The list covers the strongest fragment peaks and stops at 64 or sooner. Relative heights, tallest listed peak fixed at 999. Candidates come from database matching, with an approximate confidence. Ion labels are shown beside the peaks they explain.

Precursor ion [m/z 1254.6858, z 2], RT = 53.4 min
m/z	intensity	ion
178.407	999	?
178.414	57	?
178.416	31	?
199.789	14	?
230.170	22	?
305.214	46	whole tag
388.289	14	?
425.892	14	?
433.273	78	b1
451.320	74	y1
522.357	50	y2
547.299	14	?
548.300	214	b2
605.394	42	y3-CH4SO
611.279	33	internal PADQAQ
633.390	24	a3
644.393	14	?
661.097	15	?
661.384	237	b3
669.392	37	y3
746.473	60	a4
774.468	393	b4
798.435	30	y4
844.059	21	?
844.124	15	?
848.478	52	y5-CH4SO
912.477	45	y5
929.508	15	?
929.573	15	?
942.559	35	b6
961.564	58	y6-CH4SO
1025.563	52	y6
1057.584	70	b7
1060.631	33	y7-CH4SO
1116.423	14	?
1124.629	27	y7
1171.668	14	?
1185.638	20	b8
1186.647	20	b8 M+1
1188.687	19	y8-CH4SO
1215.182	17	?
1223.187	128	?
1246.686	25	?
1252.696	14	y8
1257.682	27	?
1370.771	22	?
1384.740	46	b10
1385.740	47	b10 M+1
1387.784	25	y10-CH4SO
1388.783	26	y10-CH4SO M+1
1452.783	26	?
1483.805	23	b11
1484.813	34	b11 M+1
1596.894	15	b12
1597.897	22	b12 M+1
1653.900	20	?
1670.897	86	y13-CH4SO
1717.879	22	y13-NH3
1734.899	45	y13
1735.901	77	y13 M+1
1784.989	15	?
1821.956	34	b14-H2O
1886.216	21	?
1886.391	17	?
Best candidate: [TMTpro]-QDLLPADQAQVLNEM[Oxidation]AK[TMTpro], probability 0.99
PTMs: a TMTpro tag on the N-terminus, oxidation on M15 and a TMTpro tag on K17
Chemical formula: C96[13C]14H184N24[15N]4O35S
Error: +0.8 ppm
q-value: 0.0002
From protein: Protein TMED8 (TMED8, Q6PL24)
Neutral mass: 2507.357 Da

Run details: Species sampled: Homo sapiens. Sample conditions: strain: HCT116; material: cell lysate; extract: soluble fraction after 48-58 °C heat gradient; multiplexed treatments: water control, O-acetyl-ADP-ribose, ADP-ribose, nicotinamide, NAD, AMP (1 mM each). Digestion was done with trypsin. Acquisition: HCD on Orbitrap Fusion Lumos.